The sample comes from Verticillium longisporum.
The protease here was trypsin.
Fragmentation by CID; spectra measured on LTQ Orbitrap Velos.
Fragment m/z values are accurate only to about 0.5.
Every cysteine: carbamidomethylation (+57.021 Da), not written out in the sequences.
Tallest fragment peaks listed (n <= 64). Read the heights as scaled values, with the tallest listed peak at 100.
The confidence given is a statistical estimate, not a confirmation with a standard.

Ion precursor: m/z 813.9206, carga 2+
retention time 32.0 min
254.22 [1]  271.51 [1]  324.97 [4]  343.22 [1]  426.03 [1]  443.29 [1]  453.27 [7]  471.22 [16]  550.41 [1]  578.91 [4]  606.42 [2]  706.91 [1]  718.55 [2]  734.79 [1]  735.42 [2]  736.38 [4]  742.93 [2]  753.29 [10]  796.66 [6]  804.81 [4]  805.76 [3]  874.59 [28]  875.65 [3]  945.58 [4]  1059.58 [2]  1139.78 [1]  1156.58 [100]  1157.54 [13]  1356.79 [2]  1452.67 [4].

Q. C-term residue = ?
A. Arginine (R).

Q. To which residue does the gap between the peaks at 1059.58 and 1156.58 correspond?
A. For a gap of 97.00, the match is proline (P), with residue mass 97.05.

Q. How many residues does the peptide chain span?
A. Residue count: 16.

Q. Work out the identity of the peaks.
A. 606.42 [y5], 874.59 [y8 +PGN], 945.58 [y9 +A], 1059.58 [y10 +N], 1156.58 [y11 +P], 578.91 [y11²⁺], 1356.79 [y13 +SL], 742.93 [y14²⁺ +Q], 471.22 [b5], 753.29 [b8 +PNA], 1452.67 [b15], 254.22 [b3-NH3], 453.27 [b5-H2O], 550.41 [b6-H2O], 735.42 [b8-H2O], 736.38 [b8-NH3], 804.81 [precursor-H2O²⁺], 875.65 [y8 M+1], 1157.54 [y11 M+1]

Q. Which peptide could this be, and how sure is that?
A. AAQSLPNAPGNFNAVR - 99%